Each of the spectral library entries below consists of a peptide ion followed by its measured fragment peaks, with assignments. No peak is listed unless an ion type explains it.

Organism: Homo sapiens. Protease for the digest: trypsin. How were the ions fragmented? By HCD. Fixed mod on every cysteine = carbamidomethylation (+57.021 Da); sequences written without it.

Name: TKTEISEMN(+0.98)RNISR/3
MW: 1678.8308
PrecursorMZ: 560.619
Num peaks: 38
102.055 9 immonium E
104.053 5 immonium M
112.087 10 immonium R-NH3
158.092 11 y1-NH3
173.128 11 internal-IS-CO
175.119 48 y1
183.112 3 internal-IS-H2O
201.124 7 internal-IS
203.102 23 internal-TE-CO
212.139 14 b2-H2O
213.085 10 internal-TE-H2O
213.124 6 b2-NH3
217.082 11 internal-SE
230.150 32 b2
231.097 42 internal-TE
262.150 12 y2
323.193 41 y5++
331.198 8 b3
344.182 6 internal-TEI
371.700 9 y6-H2O++
372.192 10 y6-NH3++
380.706 47 y6++
446.226 23 y7++
472.250 6 y4-NH3
489.275 16 y4
554.262 20 y9++
610.806 28 y10++
628.356 14 y5-NH3
645.385 8 y5
666.323 11 y11-H2O++
675.326 29 y11++
716.843 15 y12-H2O++
717.347 16 y12-H2O++ iso1
725.850 100 y12++
743.385 16 y6-NH3
874.420 13 y7-NH3
1003.463 10 y8-NH3
1090.497 20 y9-NH3
Est. probability: 99%